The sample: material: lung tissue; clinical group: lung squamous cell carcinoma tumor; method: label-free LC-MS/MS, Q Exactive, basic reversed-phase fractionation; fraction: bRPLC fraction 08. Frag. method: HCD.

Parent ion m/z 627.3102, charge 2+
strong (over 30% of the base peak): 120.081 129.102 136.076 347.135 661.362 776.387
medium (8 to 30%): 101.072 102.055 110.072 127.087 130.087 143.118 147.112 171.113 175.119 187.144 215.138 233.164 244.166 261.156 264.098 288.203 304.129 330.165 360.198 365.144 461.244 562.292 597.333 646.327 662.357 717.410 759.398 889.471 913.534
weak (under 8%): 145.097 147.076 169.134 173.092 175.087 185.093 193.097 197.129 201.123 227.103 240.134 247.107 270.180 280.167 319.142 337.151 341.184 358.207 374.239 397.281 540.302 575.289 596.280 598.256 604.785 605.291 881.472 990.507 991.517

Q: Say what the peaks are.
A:
* 175.119 = y1 +R
* 360.198 = y3 +GQ
* 461.244 = y4 +T
* 562.292 = y5 +T
* 661.362 = y6 +V
* 776.387 = y7 +D
* 889.471 = y8 +L
* 264.098 = b2 +(+43.01)-GY
* 365.144 = b3 +T
* 347.135 = b3-H2O
* 337.151 = a3
* 330.165 = int TLD
* 101.072 = Imm-Q
* 136.076 = Imm-Y

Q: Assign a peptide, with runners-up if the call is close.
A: (+43.01)-GYTLDVTTGQR
Match confidence: 99%

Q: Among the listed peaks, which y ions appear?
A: y1, y3, y4, y5, y6, y7 and y8.

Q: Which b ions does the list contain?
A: b2 and b3.